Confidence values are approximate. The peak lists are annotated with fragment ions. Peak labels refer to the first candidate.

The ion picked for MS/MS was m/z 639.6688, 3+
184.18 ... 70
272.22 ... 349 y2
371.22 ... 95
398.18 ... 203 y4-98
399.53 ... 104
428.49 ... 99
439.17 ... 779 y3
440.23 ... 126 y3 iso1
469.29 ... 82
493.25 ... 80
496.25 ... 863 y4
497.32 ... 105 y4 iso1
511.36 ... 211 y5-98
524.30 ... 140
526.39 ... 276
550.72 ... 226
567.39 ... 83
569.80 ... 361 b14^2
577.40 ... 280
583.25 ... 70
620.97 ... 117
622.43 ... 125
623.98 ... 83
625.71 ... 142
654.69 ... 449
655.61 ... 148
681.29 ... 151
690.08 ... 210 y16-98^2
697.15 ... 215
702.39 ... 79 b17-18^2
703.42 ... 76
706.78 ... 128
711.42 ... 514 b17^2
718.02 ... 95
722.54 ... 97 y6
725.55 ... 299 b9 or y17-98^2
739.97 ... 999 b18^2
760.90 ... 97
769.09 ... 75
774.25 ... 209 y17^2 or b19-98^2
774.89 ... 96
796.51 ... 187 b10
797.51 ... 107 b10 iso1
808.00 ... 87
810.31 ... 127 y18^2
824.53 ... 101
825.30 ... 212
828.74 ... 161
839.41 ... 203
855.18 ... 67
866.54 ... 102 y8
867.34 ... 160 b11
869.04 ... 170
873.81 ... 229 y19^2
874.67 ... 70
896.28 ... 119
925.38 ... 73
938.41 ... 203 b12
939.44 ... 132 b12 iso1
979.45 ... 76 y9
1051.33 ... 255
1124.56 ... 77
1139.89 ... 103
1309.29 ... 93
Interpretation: VAQAAAAAAAAALSGLLGS(ph)PR (99%)
Monoisotopic mass: 1915.9881 Da
Precursor mass error: -1.8 ppm
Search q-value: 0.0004
Measured neutral mass: 1915.985 Da
Order not fixed by the main ion series: V1-A2, P20-R21

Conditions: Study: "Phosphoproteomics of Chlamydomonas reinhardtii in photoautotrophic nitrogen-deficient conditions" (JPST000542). Phosphopeptide-enriched digests of Chlamydomonas cells analysed by LC-MS/MS on an LTQ Orbitrap. Conditions of this sample: organism: Chlamydomonas reinhardtii; material: cells; genotype: wild type; medium: photoautotrophic, nitrogen-deficient, air with 5% CO2. Proteolysis was carried out with trypsin. Mass spectrometer: LTQ Orbitrap. Fragments were measured at unit resolution, so match them within 0.5 m/z.